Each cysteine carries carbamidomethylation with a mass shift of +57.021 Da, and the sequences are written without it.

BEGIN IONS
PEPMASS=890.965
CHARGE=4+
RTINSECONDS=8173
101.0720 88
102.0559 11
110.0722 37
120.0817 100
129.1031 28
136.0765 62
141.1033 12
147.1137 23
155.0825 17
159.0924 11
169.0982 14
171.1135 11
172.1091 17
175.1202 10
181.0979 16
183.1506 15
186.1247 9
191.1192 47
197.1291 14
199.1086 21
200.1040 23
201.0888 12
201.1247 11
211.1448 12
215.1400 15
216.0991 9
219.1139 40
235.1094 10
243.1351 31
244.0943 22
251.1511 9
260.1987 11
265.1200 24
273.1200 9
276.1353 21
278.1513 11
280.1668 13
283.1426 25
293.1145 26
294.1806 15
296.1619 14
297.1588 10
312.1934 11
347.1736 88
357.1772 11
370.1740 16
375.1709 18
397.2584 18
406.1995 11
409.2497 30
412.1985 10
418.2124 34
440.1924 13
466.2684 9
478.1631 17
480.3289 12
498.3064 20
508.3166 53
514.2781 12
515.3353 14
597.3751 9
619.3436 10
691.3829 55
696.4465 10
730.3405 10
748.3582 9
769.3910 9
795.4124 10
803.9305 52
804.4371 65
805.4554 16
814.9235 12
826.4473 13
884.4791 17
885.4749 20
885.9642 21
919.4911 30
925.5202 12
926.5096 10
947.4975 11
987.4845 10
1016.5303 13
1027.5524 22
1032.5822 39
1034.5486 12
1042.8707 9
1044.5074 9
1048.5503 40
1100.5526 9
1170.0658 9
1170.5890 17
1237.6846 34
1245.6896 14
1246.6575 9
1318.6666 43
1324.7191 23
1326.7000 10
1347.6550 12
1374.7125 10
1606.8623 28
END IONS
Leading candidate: no peptide assigned

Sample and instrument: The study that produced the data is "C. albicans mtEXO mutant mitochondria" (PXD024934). The sample was taken from Candida albicans. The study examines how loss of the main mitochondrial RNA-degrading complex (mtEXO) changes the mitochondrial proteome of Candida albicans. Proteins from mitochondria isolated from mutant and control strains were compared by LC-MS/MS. Recorded for this sample: material: isolated mitochondria; extract: FASP trypsin digest. Protein cleavage by trypsin. Data were collected with HCD fragmentation on LTQ Orbitrap Elite.